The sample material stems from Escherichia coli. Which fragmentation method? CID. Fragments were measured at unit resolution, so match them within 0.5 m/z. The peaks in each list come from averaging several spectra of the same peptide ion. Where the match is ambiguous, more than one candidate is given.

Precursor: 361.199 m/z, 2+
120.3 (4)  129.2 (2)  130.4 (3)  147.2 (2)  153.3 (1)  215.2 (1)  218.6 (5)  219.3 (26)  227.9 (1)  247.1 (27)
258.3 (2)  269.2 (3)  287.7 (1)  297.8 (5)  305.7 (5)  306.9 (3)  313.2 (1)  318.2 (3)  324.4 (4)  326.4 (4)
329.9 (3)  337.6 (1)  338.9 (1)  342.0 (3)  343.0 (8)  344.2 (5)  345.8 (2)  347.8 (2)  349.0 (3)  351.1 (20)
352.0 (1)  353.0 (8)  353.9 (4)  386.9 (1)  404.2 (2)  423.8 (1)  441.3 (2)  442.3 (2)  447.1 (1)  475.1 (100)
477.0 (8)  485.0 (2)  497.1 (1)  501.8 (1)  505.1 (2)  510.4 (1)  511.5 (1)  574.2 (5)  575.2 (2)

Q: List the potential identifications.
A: M(ox)VASVAK
Certainty: 0.98
Other possibilities: nothing close

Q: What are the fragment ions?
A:
m/z 147.2: y1
m/z 219.3: a2
m/z 247.1: b2
m/z 318.2: b3
m/z 404.2: y4
m/z 475.1: y5
m/z 574.2: y6

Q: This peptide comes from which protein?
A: Glutaminase 1 (glsA1, P77454), residues 295 to 301.

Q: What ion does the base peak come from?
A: The signal at m/z 475.1 is annotated y5: the last 5 residues (ASVAK), charge 1+.

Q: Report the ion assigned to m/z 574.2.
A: For m/z 574.2, the assignment is y6: the last 6 residues (VASVAK), charge 1+.